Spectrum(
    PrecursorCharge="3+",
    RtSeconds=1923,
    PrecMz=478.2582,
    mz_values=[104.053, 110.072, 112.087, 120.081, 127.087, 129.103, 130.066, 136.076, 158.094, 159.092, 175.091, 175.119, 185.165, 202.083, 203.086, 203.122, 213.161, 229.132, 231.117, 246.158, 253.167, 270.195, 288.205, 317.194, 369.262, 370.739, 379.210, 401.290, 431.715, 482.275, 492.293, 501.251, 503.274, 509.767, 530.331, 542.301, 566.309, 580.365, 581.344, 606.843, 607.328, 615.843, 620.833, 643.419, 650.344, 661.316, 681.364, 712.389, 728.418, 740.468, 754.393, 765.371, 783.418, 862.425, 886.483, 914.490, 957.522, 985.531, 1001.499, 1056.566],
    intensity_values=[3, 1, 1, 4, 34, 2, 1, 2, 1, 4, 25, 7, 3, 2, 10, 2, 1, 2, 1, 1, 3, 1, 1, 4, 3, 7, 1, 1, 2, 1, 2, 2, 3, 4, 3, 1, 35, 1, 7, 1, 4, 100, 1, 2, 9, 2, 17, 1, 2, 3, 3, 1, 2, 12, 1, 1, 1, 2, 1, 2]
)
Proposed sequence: AMVLRPDFWAAR
Certainty: 0.99
Modifications: none; Calculated mass: 1431.7445 Da; Precursor error: +5.7 ppm; Matched intensity: 75%; Backbone bonds with an ion: 11 of 11
What each peak is:
104.053,imm(M)
112.087,imm(R-NH3)
120.081,imm(F)
158.094,y1-NH3+
159.092,imm(W)
175.091,a2+
175.119,y1+
185.165,int(VL-CO)
203.086,b2+
203.122,int(MV-CO)
213.161,int(VL)
229.132,y2-NH3+
231.117,int(MV)
246.158,y2+
270.195,int(LR)
317.194,y3+
369.262,int(VLR)
431.715,y7++
482.275,int(LRPD)
501.251,y8-NH3++
503.274,y4+
509.767,y8++
566.309,y9++
606.843,y10-H2O++
607.328,y10-NH3++
615.843,y10++
650.344,y5+
681.364,y11++
765.371,y6+
783.418,b7+
862.425,y7+
1001.499,y8-NH3+
Likely also present: ESPLELLR, charge 2, m/z 478.78; its peaks: y2+ 288.205, y3+ 401.290, y4+ 530.331, y5+ 643.419, y6+ 740.468

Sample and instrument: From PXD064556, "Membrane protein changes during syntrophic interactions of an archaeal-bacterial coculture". Species in the dataset: Nitratidesulfovibrio vulgaris str. Hildenborough and Methanococcus maripaludis S2. Recorded for this sample: material: whole cells; medium: CCMA medium, anaerobic, 37 °C; time: stationary phase. The protease used was trypsin. How were the spectra acquired? On Orbitrap Exploris 480, using HCD.